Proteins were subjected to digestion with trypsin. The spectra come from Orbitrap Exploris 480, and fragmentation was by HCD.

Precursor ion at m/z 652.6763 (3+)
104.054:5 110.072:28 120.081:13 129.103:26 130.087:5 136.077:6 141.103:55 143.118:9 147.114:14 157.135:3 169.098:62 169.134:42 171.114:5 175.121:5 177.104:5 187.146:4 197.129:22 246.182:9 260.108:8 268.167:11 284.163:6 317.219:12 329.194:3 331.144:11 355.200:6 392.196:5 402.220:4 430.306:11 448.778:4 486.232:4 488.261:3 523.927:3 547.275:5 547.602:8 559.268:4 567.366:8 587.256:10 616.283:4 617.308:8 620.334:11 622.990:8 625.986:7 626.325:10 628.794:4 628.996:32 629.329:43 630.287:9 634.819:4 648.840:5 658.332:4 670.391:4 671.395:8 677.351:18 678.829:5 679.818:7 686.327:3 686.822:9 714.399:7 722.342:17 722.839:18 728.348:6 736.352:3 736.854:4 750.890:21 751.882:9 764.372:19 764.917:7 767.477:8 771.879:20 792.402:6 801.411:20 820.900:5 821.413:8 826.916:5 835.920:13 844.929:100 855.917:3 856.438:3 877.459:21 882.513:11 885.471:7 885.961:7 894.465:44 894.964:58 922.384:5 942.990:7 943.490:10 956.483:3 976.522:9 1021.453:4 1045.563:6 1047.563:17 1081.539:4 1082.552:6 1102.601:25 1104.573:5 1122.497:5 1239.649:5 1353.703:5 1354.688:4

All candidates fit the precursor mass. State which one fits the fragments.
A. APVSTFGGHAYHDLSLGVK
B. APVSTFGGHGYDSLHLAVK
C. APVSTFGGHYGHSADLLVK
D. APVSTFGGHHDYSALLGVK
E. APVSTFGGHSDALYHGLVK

B fits best. Per candidate, the matched b and y ions number 17 for A, 23 for B, 18 for C, 17 for D and 17 for E.

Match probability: 0.99
Matched peaks: 147.114 = y1, 246.182 = y2, 317.219 = y3, 430.306 = y4, 567.366 = y5, 767.477 = y7, 882.513 = y8, 1045.563 = y9, 1102.601 = y10, 1239.649 = y11, 620.334 = y11²⁺, 648.840 = y12²⁺, 1353.703 = y13, 677.351 = y13²⁺, 750.890 = y14²⁺, 801.411 = y15²⁺, 844.929 = y16²⁺, 894.465 = y17²⁺, 942.990 = y18²⁺, 628.996 = y18³⁺, 169.098 = b2, 268.167 = b3, 355.200 = b4, 855.917 = b17²⁺, 129.103 = y1-H2O, 130.087 = y1-NH3, 792.402 = y15-H2O²⁺, 835.920 = y16-H2O²⁺, 885.961 = y17-NH3²⁺, 686.327 = b14-H2O²⁺, 141.103 = a2, 143.118 = int(AV-CO), 169.134 = int(PV-CO), 171.114 = int(AV), 197.129 = int(PV), 284.163 = int(PVS), 110.072 = imm(H), 120.081 = imm(F), 136.077 = imm(Y), 629.329 = y18³⁺ iso1, 894.964 = y17²⁺ iso1, 943.490 = y18²⁺ iso1